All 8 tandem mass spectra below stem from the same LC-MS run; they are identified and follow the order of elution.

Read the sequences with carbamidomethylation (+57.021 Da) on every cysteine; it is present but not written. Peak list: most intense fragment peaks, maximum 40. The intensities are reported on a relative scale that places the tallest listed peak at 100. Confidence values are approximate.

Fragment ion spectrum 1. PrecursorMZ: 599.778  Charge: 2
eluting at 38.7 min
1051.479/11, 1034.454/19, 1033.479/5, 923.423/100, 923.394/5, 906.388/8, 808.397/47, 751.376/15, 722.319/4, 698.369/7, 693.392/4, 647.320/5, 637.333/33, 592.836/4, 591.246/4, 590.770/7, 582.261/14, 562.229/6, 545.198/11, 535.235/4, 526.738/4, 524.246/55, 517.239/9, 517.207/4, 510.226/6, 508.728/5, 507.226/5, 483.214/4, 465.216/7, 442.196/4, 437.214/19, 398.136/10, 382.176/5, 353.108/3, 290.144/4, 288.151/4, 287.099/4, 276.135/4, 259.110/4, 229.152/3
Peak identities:
- y8, 923.423
- y4, 524.246
- y7, 808.397
- y5, 637.333
- y3, 437.214
- y9-17, 1034.454
- y6, 751.376
- b5-17, 545.198
- y9, 1051.479
- y9-18(2+), 517.239
- y8-17, 906.388
- precursor-18(2+), 590.770
- b5, 562.229
- y9-18, 1033.479
- y4-17, 507.226
- y2, 290.144
- b2, 276.135
- int(DGN), 287.099
- b2-17, 259.110
Rank 1: FQDGNISFDR
ID confidence: 99%
Could also be: none
Calculated mass: 1197.5415 Da
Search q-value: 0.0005

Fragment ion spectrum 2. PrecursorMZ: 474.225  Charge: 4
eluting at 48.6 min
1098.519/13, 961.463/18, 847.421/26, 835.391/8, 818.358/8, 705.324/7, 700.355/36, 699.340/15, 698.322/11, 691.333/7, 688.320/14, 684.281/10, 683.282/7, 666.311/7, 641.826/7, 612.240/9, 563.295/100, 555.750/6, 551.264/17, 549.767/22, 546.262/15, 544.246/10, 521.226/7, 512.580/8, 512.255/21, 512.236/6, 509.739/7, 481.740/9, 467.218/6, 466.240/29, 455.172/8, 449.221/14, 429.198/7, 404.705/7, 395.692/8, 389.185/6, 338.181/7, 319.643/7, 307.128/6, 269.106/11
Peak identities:
- y4, 563.295
- y5, 700.355
- y3, 466.240
- y6, 847.421
- y8(2+), 549.767
- y12(3+), 512.255
- y7, 961.463
- y11(2+), 699.340
- y4-17, 546.262
- y3-17, 449.221
- y8, 1098.519
- int(MH), 269.106
- b5, 612.240
- int(MHDA), 455.172
- y10(2+), 641.826
- b6, 683.282
- y2, 338.181
- b11(2+), 666.311
- int(PQY), 389.185
- b8(2+), 467.218
Rank 1: DIMHDAIHNFHPQYR
ID confidence: 99%
Could also be: none
Calculated mass: 1892.8740 Da
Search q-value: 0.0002

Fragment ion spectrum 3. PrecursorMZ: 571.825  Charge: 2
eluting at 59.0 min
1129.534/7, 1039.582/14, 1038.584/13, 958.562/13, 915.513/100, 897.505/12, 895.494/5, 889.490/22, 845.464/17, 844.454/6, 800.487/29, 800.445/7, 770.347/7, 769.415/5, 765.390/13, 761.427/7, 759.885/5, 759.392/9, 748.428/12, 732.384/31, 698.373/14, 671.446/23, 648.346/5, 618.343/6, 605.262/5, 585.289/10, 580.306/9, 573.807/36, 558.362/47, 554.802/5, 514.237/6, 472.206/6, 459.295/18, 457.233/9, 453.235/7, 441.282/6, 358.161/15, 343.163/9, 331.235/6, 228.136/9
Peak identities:
- y8, 915.513
- y5, 558.362
- y7, 800.487
- y6, 671.446
- y4, 459.295
- int(LDE), 358.161
- y8-18, 897.505
- b5, 585.289
- int(DEIV), 457.233
- b3, 343.163
- b2, 228.136
- y3, 331.235
- b4, 472.206
- y4-18, 441.282
Rank 1: NLDEIVQLAK
ID confidence: 99%
Could also be: none
Calculated mass: 1141.6343 Da
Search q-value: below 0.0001

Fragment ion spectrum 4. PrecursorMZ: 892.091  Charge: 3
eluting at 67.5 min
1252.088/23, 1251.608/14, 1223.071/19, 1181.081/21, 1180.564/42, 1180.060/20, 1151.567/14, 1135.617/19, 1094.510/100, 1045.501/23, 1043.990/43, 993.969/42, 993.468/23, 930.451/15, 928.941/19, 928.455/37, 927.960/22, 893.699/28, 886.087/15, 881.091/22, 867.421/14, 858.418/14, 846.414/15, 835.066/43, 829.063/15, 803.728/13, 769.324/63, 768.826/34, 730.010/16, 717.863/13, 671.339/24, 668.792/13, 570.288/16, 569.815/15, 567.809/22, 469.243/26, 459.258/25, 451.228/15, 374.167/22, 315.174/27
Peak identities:
- b22(2+), 1094.510
- y19(2+), 1043.990
- y18(2+)+i, 993.969
- y9, 928.455
- b6-18, 469.243
- b8-18, 671.339
- y18(2+), 993.468
- y17(2+), 927.960
- b5, 374.167
- y23(2+), 1223.071
- b7-18, 570.288
- y16(2+), 846.414
- precursor-18(3+), 886.087
- y24(2+), 1251.608
Rank 1: TAGSGITTMYADDVLLHADGTPNEPK
ID confidence: 90%
Could also be: none
Calculated mass: 2673.2592 Da
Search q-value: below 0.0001

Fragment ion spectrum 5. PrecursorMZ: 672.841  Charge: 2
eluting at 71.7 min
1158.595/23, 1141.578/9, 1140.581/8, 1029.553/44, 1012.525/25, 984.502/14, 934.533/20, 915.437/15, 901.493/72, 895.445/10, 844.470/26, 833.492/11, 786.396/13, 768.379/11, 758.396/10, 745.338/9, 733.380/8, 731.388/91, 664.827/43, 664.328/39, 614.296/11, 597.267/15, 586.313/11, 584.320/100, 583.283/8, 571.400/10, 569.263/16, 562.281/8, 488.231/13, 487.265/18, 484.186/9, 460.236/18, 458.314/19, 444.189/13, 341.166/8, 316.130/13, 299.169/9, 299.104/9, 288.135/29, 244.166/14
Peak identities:
- y5, 584.320
- y6, 731.388
- y8, 901.493
- y9, 1029.553
- precursor-17(2+)+i, 664.827
- precursor-17(2+), 664.328
- a2, 288.135
- y7, 844.470
- y9-17, 1012.525
- y10, 1158.595
- y4, 487.265
- b5-17, 597.267
- b8, 915.437
- y2, 244.166
- b2, 316.130
- int(FPGW), 488.231
- b3, 444.189
- b5, 614.296
- y10-17, 1141.578
- b4-17, 484.186
- y10-18, 1140.581
Rank 1: WEQGIFPGWPK
ID confidence: 99%
Could also be: none
Calculated mass: 1343.6663 Da
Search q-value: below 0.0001

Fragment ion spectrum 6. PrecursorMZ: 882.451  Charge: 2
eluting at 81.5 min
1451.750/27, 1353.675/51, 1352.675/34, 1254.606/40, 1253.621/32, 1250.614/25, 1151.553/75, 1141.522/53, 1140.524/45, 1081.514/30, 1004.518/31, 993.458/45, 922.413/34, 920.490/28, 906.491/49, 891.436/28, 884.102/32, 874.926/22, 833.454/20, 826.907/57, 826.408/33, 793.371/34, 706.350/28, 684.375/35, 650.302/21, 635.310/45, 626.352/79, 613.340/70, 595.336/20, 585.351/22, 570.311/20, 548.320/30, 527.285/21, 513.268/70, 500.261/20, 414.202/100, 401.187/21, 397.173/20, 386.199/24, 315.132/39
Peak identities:
- y10, 1151.553
- b6, 613.340
- y5, 635.310
- b7, 684.375
- b8-18, 826.408
- y6, 706.350
- y8, 920.490
- y11, 1250.614
- int(PAMT), 401.187
- b6-18, 595.336
Rank 1: LPAMTVACTLAESFPR
ID confidence: 90%
Could also be: none
Calculated mass: 1762.8746 Da
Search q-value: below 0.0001
Probably mixed in: NEAVVLFAENNFWGR/2 at m/z 883.44, with b3 315.132, b5 513.268, b6 626.352, y6 793.371, y7 922.413, y8 993.458, y9 1140.524, y11 1352.675, y12 1451.750

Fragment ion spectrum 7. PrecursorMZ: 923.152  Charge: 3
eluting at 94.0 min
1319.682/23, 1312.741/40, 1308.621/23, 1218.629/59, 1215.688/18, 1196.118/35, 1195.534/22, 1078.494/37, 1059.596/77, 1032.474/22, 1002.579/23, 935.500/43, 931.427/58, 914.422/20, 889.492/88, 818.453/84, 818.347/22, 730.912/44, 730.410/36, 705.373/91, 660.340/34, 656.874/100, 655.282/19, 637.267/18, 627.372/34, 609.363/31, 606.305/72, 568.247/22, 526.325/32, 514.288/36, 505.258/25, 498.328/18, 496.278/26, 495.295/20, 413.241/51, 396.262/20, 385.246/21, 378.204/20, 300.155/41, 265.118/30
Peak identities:
- y13(2+), 656.874
- y6, 705.373
- y8, 889.492
- y7, 818.453
- y10, 1059.596
- y5, 606.305
- y14(2+)+i, 730.912
- y13, 1312.741
- y14(2+), 730.410
- b6, 660.340
- b2, 265.118
- y4, 505.258
- b12, 1308.621
- y9, 1002.579
- b11, 1195.534
- b10, 1032.474
- int(PGQGNN), 568.247
- int(AIVT), 385.246
- b3, 378.204
- int(PGVGLA), 495.295
- y12, 1215.688
Rank 1: TYIPGQGNNSYIFPGVGLAIVTCGIR
ID confidence: 99%
Could also be: none
Calculated mass: 2766.4163 Da
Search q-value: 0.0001

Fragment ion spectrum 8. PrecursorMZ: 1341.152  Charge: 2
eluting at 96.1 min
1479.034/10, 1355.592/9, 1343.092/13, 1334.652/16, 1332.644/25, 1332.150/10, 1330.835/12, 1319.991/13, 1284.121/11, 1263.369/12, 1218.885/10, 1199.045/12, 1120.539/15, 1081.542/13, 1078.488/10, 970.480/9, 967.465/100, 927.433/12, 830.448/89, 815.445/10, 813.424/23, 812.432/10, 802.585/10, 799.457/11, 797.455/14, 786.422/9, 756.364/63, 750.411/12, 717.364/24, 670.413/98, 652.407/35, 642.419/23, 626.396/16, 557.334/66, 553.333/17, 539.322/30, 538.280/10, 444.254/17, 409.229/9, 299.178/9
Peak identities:
- y8, 967.465
- b7, 670.413
- b8, 830.448
- b6, 557.334
- y6, 756.364
- b7-18, 652.407
- b6-18, 539.322
- precursor-17(2+), 1332.644
- a7, 642.419
- b5, 444.254
- b8-18, 812.432
- precursor-18(2+), 1332.150
Rank 1: GTSVVLICPLDGMEEIPNPFVQHE
ID confidence: 90%
Could also be: none
Calculated mass: 2680.2877 Da
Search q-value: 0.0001

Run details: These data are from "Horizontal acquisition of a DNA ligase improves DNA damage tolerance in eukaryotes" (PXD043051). This sample is of Adineta vaga origin. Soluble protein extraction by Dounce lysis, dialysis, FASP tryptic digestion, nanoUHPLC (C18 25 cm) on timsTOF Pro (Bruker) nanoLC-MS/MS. Conditions of this sample: material: whole animal soluble protein extract. Digested with trypsin. Acquisition instrument: timsTOF Pro.